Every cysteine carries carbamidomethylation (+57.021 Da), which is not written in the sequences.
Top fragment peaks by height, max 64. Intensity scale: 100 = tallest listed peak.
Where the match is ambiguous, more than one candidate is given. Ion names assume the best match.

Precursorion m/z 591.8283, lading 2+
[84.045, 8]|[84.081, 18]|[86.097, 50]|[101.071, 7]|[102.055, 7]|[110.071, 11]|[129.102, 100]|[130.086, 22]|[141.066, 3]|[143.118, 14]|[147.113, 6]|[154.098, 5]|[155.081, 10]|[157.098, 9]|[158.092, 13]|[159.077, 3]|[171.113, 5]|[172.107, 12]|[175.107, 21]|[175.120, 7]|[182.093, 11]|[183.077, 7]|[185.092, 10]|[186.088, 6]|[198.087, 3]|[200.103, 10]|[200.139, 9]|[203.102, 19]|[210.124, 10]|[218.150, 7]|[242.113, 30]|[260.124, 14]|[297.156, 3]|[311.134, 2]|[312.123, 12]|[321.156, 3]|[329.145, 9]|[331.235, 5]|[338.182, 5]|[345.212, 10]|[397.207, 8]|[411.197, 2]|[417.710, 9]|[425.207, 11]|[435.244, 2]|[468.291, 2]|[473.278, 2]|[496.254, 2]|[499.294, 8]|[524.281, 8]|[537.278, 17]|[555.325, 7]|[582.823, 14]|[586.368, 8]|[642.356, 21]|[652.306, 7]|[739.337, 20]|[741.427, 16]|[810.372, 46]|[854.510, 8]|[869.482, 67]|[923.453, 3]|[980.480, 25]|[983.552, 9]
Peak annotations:
84.05 → immonium E-18
84.08 → immonium K-17
86.10 → immonium L/I
101.07 → a1
102.06 → immonium E
110.07 → immonium H
129.10 → y1-18
130.09 → y1-17
147.11 → y1
172.11 → a2
182.09 → b2-18
183.08 → b2-17
200.10 → b2
200.14 → y2-18
218.15 → y2
311.13 → b3-18
312.12 → b3-17
329.15 → b3
331.24 → y3
411.20 → internal VSSH
417.71 → b8-18^2
425.21 → b4-17
468.29 → y4
555.33 → y5
582.82 → precursor-18^2
642.36 → y6
741.43 → y7
854.51 → y8
983.55 → y9
Peptide call: QAELVSSHIAK
P(correct): 0.99
Other contenders: none in contention
Formula: C51H87N15O17
Calculated monoisotopic mass: 1181.6404 Da
Mass error: +1.4 ppm
Taxon: Caulobacter vibrioides
Observed mass: 1181.642 Da
Residues the ladder does not order: Q1-A2
Looks chimeric with: TTGIASDAQYR, 2+, precursor 591.79. Ions: y1 175.12, b2 203.10, b3 260.12, y2 338.18, y4 537.28, y5 652.31, y6 739.34, y7 810.37, y8 923.45, y9 980.48

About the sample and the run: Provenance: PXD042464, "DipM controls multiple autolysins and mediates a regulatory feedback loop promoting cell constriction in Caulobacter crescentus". Origin (species): Caulobacter vibrioides. Sample conditions: strain: NA1000 derivative; material: cells; extract: anti-FLAG co-immunoprecipitation after formaldehyde crosslinking. The protease used was trypsin. How were the spectra acquired? On Q Exactive Plus, using HCD.